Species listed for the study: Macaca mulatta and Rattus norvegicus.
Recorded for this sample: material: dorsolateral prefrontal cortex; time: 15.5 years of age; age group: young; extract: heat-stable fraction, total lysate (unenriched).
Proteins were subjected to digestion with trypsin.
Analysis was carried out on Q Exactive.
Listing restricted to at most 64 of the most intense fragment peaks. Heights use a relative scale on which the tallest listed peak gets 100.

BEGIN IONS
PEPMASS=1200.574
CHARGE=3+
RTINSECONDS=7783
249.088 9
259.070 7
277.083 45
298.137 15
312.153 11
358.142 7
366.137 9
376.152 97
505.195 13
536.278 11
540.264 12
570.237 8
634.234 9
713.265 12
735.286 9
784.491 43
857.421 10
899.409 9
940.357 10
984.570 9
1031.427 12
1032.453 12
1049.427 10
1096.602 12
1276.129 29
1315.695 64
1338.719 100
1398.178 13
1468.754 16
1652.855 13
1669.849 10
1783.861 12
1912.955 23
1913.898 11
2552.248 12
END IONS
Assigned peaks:
ion	m/z
y7	784.491
y9	984.570
y12	1338.719
y15	1652.855
y16	1783.861
y17	1912.955
y23^2	1276.129
b2	277.083
b3	376.152
b4	505.195
b5	634.234
b6	735.286
b10	1049.427
y10-17	1096.602
b2-18	259.070
b3-64	312.153
b3-18	358.142
b5-64	570.237
b10-18	1031.427
a2	249.088
int. PAE	298.137
int. PAEEL	540.264
Best hit: M[Oxidation]EVEETAGSVPAEELVEMNAEPQEAEPAKELVK, 0.90
Cleavages seen: 12 of 32
Observed mass: 3598.700 Da